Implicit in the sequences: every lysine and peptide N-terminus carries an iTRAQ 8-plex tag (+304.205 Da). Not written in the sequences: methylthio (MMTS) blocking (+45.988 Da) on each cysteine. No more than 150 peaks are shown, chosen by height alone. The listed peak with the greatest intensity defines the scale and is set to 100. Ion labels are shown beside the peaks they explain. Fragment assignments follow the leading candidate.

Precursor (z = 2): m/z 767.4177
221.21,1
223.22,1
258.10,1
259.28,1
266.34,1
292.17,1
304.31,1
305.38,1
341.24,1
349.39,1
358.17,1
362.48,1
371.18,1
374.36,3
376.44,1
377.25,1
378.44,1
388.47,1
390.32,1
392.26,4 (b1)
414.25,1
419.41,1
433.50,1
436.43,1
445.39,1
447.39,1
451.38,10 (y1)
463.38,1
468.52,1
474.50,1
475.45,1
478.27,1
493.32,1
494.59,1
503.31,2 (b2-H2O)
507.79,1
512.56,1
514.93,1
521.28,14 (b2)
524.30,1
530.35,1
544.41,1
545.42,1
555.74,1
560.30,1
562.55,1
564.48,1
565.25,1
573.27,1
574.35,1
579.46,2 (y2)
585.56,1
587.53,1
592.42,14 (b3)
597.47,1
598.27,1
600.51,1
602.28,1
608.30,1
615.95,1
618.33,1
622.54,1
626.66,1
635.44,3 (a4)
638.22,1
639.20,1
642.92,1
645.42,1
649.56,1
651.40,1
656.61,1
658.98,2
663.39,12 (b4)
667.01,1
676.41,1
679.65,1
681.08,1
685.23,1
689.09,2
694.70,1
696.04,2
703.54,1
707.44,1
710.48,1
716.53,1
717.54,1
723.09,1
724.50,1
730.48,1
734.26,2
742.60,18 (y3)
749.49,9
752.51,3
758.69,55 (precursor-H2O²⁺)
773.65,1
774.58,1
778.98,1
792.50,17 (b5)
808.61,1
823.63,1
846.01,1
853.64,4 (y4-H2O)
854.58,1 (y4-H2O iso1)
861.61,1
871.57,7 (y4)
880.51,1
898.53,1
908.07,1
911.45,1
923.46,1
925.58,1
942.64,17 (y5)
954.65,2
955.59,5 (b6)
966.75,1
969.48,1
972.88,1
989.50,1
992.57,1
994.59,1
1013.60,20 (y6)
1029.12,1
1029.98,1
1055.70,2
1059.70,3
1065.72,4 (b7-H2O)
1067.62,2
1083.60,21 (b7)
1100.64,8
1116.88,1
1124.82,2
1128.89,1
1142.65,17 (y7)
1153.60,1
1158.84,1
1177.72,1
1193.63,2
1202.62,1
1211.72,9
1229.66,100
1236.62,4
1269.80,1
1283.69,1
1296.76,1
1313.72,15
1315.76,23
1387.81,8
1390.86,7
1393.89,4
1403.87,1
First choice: SEAAEYQK (confidence 99%)
Modifications: only the fixed ones
Molecular formula: C53[13C]14H108N16[15N]2O22
Mass error: -5.7 ppm
Bond coverage: 7 of 7
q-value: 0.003
Measured neutral mass: 1532.821 Da

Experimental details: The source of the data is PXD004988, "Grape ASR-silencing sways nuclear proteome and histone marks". The analysed material came from Vitis vinifera. Proteolytic enzyme: trypsin. Measured on LTQ Orbitrap Velos. Low-resolution MS/MS; allow 0.5 m/z on fragment masses.